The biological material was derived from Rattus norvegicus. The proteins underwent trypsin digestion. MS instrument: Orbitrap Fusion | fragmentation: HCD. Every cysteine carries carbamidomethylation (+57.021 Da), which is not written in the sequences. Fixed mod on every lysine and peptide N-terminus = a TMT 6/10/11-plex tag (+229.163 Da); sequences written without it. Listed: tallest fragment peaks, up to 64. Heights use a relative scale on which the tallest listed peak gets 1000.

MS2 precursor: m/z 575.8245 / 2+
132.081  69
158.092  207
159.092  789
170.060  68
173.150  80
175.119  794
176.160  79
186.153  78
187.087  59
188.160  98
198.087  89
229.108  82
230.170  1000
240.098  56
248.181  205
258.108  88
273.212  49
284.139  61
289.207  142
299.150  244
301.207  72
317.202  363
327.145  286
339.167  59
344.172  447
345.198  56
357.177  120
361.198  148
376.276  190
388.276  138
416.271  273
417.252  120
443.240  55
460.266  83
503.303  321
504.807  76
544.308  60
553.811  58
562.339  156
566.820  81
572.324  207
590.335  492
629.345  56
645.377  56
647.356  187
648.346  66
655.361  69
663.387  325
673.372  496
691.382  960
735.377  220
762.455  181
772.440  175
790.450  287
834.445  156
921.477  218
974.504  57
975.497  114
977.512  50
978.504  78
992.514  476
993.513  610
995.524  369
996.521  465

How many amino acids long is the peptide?
Its length is 8 residues.

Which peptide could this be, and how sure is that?
SVSSTVWR
Certainty: 99%
Other contenders: none

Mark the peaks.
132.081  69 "?"
158.092  207 "y1-NH3"
159.092  789 "immonium W"
170.060  68 "?"
173.150  80 "?"
175.119  794 "y1"
176.160  79 "?"
186.153  78 "?"
187.087  59 "?"
188.160  98 "?"
198.087  89 "?"
229.108  82 "?"
230.170  1000 "tag ion"
240.098  56 "?"
248.181  205 "?"
258.108  88 "?"
273.212  49 "?"
284.139  61 "?"
289.207  142 "a1"
299.150  244 "?"
301.207  72 "?"
317.202  363 "b1"
327.145  286 "?"
339.167  59 "?"
344.172  447 "y2-NH3"
345.198  56 "?"
357.177  120 "?"
361.198  148 "y2"
376.276  190 "?"
388.276  138 "a2"
416.271  273 "b2"
417.252  120 "?"
443.240  55 "y3-NH3"
460.266  83 "y3"
503.303  321 "b3"
504.807  76 "?"
544.308  60 "?"
553.811  58 "?"
562.339  156 "a4"
566.820  81 "parent-H2O²⁺"
572.324  207 "b4-H2O"
590.335  492 "b4"
629.345  56 "?"
645.377  56 "?"
647.356  187 "?"
648.346  66 "y5"
655.361  69 "?"
663.387  325 "a5"
673.372  496 "b5-H2O"
691.382  960 "b5"
735.377  220 "y6"
762.455  181 "a6"
772.440  175 "b6-H2O"
790.450  287 "b6"
834.445  156 "y7"
921.477  218 "?"
974.504  57 "?"
975.497  114 "?"
977.512  50 "?"
978.504  78 "?"
992.514  476 "?"
993.513  610 "?"
995.524  369 "?"
996.521  465 "?"

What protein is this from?
G protein regulated inducer of neurite outgrowth 2 (Gprin2, D3ZH78), residues 42 to 49.

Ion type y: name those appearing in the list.
y1, y2, y3, y5, y6 and y7.

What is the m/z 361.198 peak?
The ion y2 accounts for m/z 361.198: the last 2 residues (WR), charge 1+.